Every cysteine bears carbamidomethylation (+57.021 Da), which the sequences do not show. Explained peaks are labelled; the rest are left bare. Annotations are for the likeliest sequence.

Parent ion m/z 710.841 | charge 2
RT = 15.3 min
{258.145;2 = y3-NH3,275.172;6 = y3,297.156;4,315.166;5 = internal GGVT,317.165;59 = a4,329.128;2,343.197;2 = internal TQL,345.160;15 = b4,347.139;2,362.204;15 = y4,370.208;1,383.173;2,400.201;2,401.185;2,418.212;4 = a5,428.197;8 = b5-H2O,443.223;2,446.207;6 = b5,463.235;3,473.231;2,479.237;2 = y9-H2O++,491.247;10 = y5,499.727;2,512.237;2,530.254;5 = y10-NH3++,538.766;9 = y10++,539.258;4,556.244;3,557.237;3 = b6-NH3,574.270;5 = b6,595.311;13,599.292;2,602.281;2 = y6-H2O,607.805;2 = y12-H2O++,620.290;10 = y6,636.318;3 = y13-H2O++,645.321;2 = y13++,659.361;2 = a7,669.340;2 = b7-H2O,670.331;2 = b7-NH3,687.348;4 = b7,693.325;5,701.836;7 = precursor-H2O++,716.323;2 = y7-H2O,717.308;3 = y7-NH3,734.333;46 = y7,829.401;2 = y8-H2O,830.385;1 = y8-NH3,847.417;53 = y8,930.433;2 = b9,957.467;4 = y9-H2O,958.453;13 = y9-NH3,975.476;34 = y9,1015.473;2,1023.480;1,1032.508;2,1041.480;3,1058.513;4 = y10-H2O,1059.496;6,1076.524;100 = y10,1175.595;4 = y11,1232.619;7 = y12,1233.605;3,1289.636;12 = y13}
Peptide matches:
1. MGGVTQLNEESGAK (99%)
PTMs: none
Molecular formula: C57H97N17O23S
Monoisotopic mass: 1419.6664 Da
Cleavages seen: 11 of 13
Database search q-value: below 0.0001
Protein match: Protein-export membrane protein SecF (secF, Q1D3B7)
Organism: Myxococcus xanthus
Precursor neutral mass: 1419.667 Da
Stretches of unproven order: G12-K14

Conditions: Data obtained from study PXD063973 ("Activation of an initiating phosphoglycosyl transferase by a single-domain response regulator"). The sample under study is from Myxococcus xanthus DK 1622. Conditions of this sample: strain: DK1622 background; material: cells. The peptides come from proteins digested with trypsin. Spectra were acquired by HCD fragmentation; the instrument was Orbitrap Exploris 480.